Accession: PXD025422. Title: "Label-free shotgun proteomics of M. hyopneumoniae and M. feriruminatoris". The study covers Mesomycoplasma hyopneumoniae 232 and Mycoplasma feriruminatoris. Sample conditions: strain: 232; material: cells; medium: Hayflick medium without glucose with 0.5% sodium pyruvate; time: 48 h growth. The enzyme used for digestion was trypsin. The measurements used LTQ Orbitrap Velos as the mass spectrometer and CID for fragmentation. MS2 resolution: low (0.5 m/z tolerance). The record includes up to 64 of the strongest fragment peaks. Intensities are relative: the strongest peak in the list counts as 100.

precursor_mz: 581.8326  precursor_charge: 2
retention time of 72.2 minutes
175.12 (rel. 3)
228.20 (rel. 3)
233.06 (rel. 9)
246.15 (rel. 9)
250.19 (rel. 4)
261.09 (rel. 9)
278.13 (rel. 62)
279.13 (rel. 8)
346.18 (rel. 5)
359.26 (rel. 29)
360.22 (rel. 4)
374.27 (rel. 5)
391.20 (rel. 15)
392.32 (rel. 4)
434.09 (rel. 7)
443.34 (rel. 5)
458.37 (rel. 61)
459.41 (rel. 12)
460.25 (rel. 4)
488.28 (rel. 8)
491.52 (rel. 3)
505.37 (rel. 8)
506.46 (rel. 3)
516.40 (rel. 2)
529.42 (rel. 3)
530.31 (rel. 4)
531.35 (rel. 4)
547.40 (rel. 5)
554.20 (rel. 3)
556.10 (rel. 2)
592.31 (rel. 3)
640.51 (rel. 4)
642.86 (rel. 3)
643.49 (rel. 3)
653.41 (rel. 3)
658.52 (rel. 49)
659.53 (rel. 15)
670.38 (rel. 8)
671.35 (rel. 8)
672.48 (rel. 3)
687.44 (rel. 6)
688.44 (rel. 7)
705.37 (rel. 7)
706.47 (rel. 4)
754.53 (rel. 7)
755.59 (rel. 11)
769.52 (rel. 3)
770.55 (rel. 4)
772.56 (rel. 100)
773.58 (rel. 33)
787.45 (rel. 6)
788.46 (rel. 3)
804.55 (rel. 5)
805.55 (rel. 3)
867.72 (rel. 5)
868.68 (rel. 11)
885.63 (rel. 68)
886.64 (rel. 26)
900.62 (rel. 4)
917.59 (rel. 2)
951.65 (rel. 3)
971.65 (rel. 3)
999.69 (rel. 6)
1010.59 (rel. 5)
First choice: YNINSIVLAR
P(correct): 99%
Elemental formula: C52H87N15O15
Share of listed intensity explained: 83%
Bonds covered: 9 of 9
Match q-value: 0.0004
Species: Mesomycoplasma hyopneumoniae
Neutral mass: 1161.651 Da
Identified fragments: y7 = 772.56; y8 = 885.63; b2 = 278.13; y4 = 458.37; y6 = 658.52; y7 isotope = 773.58; y3 = 359.26; y8 isotope = 886.64; y6 isotope = 659.53; b3 = 391.20; y4 isotope = 459.41; y2 = 246.15; b2-NH3 = 261.09; b4 = 505.37; b4-NH3 = 488.28; y7-H2O = 754.53; b6 = 705.37; b6-NH3 = 688.44; b7-NH3 = 787.45; b6-H2O = 687.44; y9 = 999.69; b3-NH3 = 374.27; y8 2+ = 443.34; b7 = 804.55; b8-NH3 = 900.62; y6-H2O = 640.51; a2 = 250.19; b3 isotope = 392.32; y3 isotope = 360.22; b6 isotope = 706.47; y2-H2O = 228.20; b7-NH3 isotope = 788.46; b5 = 592.31; y1 = 175.12; b7 isotope = 805.55; b9-NH3 = 971.65; b4 isotope = 506.46; b8 = 917.59